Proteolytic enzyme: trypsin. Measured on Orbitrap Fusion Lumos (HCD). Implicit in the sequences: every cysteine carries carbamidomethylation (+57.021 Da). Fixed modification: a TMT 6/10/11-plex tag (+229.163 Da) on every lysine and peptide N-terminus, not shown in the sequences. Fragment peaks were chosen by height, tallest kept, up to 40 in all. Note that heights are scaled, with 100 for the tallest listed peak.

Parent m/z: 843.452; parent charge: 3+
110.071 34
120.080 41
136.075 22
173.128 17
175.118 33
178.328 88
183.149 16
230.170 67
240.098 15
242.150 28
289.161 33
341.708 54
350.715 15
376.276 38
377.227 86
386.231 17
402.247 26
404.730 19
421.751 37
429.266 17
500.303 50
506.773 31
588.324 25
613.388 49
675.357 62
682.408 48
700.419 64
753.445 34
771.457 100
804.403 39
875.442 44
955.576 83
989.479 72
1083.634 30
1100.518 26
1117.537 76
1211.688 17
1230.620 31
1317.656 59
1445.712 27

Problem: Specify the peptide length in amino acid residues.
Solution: Its length is 21 residues.

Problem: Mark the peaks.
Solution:
mz,ion
175.118,y1
289.161,y2
402.247,y3
588.324,y4
675.357,y5
804.403,y6
875.442,y7
989.479,y8
1117.537,y9
1230.620,y10
1317.656,y11
1445.712,y12
429.266,b2
500.303,b3
613.388,b4
700.419,b5
771.457,b6
955.576,b8
1083.634,b9
1211.688,b10
1100.518,y9-NH3
682.408,b5-H2O
753.445,b6-H2O
242.150,internal LQ
230.170,intact tag

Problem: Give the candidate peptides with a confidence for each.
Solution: {"QAALSAALQQSLQNAESWINR": 0.99}